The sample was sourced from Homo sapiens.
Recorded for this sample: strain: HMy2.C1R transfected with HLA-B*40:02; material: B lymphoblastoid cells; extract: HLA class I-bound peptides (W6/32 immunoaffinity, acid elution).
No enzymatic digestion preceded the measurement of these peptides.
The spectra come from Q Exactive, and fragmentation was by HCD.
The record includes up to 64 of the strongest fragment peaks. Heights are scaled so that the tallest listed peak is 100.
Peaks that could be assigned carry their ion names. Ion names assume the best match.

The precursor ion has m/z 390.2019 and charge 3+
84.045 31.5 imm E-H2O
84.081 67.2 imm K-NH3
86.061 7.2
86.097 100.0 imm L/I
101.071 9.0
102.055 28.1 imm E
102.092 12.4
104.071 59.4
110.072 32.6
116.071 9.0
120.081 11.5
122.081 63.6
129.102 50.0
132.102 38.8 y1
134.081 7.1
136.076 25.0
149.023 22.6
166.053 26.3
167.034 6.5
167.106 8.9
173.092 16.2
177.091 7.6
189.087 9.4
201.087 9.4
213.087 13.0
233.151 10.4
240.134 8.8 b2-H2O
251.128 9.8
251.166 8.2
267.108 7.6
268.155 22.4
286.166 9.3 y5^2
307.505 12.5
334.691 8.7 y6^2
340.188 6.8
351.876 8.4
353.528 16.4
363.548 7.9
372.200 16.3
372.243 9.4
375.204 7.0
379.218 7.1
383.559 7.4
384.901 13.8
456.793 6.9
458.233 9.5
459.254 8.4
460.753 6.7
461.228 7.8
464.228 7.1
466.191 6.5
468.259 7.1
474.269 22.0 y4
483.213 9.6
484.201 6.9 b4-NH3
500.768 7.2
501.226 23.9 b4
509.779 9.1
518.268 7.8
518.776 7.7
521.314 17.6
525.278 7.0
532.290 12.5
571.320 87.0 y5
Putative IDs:
- KENEPPGREL - high, 90%
Mods: none
Chemical formula: C49H81N15O18
Explained intensity: 38%
Bonds covered: 4 of 9
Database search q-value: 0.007
Source protein: Sororin (CDCA5, Q96FF9)
Location: 88-97
Organism: Homo sapiens
Precursor neutral mass: 1167.584 Da